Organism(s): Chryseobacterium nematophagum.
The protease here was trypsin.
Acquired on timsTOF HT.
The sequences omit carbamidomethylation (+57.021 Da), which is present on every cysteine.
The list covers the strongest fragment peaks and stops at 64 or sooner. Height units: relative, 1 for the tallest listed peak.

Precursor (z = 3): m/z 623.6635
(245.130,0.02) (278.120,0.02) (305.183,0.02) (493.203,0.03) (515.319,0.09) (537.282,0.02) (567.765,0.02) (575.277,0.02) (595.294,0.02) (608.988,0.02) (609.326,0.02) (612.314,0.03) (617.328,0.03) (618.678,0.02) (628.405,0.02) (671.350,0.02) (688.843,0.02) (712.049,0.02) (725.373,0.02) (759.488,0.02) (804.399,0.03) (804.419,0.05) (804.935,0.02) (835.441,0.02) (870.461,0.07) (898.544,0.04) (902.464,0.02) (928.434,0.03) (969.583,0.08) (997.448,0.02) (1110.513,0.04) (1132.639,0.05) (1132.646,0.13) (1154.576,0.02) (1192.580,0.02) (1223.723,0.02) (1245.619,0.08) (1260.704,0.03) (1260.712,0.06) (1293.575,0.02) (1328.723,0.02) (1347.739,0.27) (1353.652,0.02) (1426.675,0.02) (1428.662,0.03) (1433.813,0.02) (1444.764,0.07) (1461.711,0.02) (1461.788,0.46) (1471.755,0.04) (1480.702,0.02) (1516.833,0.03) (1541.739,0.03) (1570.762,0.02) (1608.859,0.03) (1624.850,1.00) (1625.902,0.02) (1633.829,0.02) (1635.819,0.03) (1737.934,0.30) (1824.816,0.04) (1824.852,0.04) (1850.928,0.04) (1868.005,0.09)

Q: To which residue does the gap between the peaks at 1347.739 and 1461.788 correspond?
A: The gap amounts to 114.049; the matching residue is asparagine (N) at residue mass 114.043.

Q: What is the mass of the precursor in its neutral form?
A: The m/z less the proton mass (1.00728), all multiplied by 3, is 1867.969 Da.

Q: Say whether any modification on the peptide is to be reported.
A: Negative.

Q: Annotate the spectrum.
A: y3 at 305.183 | y5 at 515.319 | y6 at 628.405 | y8 at 898.544 | y9 at 969.583 | y10 at 1132.646 | y11 at 1260.704 | y12 at 1347.739 | y13 at 1461.788 | y14 at 1624.850 | y15 at 1737.934 | b2 at 245.130 | y13-NH3 at 1444.764 | y14-NH3^2+ at 804.419 | YNSQ internal at 493.203

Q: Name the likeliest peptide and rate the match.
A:
#1 MLYNSQYANRLPIGTK 99%

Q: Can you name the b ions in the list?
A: b2.

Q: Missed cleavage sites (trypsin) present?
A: Count: 1. Location: after R10.